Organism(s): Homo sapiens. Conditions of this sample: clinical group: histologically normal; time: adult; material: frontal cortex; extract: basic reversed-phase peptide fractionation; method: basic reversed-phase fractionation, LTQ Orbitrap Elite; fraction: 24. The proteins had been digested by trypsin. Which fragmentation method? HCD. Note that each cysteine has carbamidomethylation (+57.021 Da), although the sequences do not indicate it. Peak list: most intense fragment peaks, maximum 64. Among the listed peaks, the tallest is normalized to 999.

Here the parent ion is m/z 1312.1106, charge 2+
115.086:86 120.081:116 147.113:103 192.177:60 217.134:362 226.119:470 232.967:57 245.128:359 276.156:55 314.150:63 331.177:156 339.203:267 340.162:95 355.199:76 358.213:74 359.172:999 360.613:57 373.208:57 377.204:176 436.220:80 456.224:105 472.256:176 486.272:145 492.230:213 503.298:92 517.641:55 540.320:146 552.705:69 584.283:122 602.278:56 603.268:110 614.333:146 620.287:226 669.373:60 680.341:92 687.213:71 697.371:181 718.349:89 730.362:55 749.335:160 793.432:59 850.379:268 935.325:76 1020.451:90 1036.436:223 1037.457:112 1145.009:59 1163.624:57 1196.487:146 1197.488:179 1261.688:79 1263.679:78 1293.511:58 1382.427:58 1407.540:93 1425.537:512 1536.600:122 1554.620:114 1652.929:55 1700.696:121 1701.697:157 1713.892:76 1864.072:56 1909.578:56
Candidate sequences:
1. LLPFNPQLFQNN(deam)CGETEQDTEK - low, 55%
2. LLPFNPQLFQN(deam)NCGETEQDTEK - low, 40%
Positional isomers that this scan does not fully resolve.
Organism: Homo sapiens; Precursor neutral mass: 2622.207 Da
Ion assignments (top candidate):
115.086 86 unassigned
120.081 116 imm F
147.113 103 y1
192.177 60 unassigned
217.134 362 unassigned
226.119 470 unassigned
232.967 57 unassigned
245.128 359 unassigned
276.156 55 y2
314.150 63 unassigned
331.177 156 unassigned
339.203 267 int(PQL)
340.162 95 int(NPQ)
355.199 76 unassigned
358.213 74 int(LPF)
359.172 999 int(PFN)
360.613 57 unassigned
373.208 57 unassigned
377.204 176 y3
436.220 80 unassigned
456.224 105 int(PFNP)
472.256 176 int(LPFN)
486.272 145 int(PQLF)
492.230 213 y4
503.298 92 unassigned
517.641 55 unassigned
540.320 146 unassigned
552.705 69 unassigned
584.283 122 int(PFNPQ)
602.278 56 y5-H2O
603.268 110 y5-NH3
614.333 146 int(PQLFQ)
620.287 226 y5
669.373 60 unassigned
680.341 92 unassigned
687.213 71 unassigned
697.371 181 int(PFNPQL)
718.349 89 unassigned
730.362 55 unassigned
749.335 160 y6
793.432 59 b7-NH3
850.379 268 y7
935.325 76 unassigned
1020.451 90 unassigned
1036.436 223 y9
1037.457 112 unassigned
1145.009 59 unassigned
1163.624 57 unassigned
1196.487 146 y10
1197.488 179 y10 13C
1261.688 79 unassigned
1263.679 78 unassigned
1293.511 58 y11-H2O
1382.427 58 unassigned
1407.540 93 y12-H2O
1425.537 512 y12
1536.600 122 y13-NH3
1554.620 114 unassigned
1652.929 55 unassigned
1700.696 121 y14
1701.697 157 y14 13C
1713.892 76 unassigned
1864.072 56 unassigned
1909.578 56 unassigned